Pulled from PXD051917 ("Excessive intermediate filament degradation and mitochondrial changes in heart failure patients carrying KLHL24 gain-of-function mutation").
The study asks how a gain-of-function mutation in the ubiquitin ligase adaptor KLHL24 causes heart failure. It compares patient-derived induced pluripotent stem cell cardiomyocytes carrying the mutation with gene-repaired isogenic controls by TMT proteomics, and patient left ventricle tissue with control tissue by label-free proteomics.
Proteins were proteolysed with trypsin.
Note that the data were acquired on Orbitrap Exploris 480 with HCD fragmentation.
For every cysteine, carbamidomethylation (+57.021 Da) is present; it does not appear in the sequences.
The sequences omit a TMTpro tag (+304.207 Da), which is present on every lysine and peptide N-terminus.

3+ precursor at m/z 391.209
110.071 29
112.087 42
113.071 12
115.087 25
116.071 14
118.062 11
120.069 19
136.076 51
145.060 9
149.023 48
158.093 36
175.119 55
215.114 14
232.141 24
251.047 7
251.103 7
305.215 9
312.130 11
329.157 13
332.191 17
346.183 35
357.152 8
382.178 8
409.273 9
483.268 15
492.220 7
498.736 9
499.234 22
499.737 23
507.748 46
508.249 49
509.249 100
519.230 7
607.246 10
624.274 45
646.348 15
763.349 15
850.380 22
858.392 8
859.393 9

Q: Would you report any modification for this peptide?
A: No, none to report.

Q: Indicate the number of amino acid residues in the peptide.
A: It contains 7 residues.

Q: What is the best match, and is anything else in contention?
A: SRDYNGR
ID confidence: firm, 99%

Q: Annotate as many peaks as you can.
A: 509.249 y4; 175.119 y1; 136.076 Y immonium; 624.274 y5; 112.087 R-NH3 immonium; 158.093 y1-NH3; 346.183 y3; 232.141 y2; 332.191 b3++; 646.348 b3-NH3; 763.349 y6-NH3; 215.114 y2-NH3; 329.157 y3-NH3; 607.246 y5-NH3; 305.215 tag ion; 382.178 y6-NH3++; 492.220 y4-NH3

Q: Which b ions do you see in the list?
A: b3.